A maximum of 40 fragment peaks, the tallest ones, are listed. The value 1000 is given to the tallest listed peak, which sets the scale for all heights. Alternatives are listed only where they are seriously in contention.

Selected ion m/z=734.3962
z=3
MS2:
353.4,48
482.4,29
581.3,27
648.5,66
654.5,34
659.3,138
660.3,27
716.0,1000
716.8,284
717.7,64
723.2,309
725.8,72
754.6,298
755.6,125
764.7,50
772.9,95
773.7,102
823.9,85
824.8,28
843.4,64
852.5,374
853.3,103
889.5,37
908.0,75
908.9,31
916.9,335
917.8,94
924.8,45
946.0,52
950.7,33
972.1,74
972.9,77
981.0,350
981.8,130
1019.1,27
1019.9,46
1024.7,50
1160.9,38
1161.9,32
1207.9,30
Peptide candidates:
  QLQEGTDIRPLWGTAQLFK	firm
Mods: none; Molecular formula: C100H157N27O29; Monoisotopic mass: 2200.1641 Da; Matched intensity: 28%; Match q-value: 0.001; Precursor neutral mass: 2200.167 Da; Order not fixed by the main ion series: Q1-L2, D7-I8, R9-K19
Explained peaks: 659.3 is y11^2 | 772.9 is y13^2 | 823.9 is y14^2 | 852.5 is y15^2 | 916.9 is y16^2 | 981.0 is y17^2 | 1019.1 is b18-H2O^2

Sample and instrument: The sample was sourced from Selaginella moellendorffii. The enzyme used for digestion was trypsin. Acquired on Orbitrap Fusion Lumos. Expect fragment mass errors of up to 0.5 m/z.